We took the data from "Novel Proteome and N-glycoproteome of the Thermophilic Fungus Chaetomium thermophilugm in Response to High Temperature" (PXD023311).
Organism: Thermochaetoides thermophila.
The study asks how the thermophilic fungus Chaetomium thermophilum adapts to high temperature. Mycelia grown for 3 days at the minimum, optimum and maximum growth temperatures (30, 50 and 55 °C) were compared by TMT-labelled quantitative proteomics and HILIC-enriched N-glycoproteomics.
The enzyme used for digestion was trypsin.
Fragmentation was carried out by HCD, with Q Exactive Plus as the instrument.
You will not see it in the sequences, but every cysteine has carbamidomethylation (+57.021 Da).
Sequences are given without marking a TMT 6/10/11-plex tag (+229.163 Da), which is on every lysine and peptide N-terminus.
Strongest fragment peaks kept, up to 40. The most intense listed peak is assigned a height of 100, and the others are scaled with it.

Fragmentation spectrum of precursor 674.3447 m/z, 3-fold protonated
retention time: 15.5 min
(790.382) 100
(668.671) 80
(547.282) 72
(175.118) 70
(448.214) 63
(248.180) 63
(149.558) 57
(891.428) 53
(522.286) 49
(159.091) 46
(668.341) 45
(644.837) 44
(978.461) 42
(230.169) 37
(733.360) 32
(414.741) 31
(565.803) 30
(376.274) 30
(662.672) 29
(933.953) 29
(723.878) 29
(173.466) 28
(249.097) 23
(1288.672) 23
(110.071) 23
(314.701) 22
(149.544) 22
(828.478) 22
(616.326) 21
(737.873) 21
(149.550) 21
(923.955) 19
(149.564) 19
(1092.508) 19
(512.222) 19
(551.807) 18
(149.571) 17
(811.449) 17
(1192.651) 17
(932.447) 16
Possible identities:
  RIEAETNSTGWVSADR, almost certain, 99%
Modified residues: only the fixed ones
Calculated monoisotopic mass: 2020.0177 Da
Precursor error: -2.7 ppm
Intensity explained: 68%
Protein: Protein kinase C-like (CTHT_0037100, G0S7P8)
Protein positions: 327-342
Observed mass: 2020.012 Da
Ion assignments:
ion	m/z
y7	790.38
parent-NH3 3+	668.67
y5	547.28
y1	175.12
y4	448.21
y8	891.43
b7 2+	522.29
imm(W)	159.09
parent-H2O 3+	668.34
b10 2+	644.84
y9	978.46
whole tag	230.17
y6	733.36
b5 2+	414.74
b8 2+	565.80
b10	1288.67
b3 2+	314.70
b5	828.48
b9 2+	616.33
b11 2+	737.87
b15 2+	923.96
y10	1092.51
b5-NH3	811.45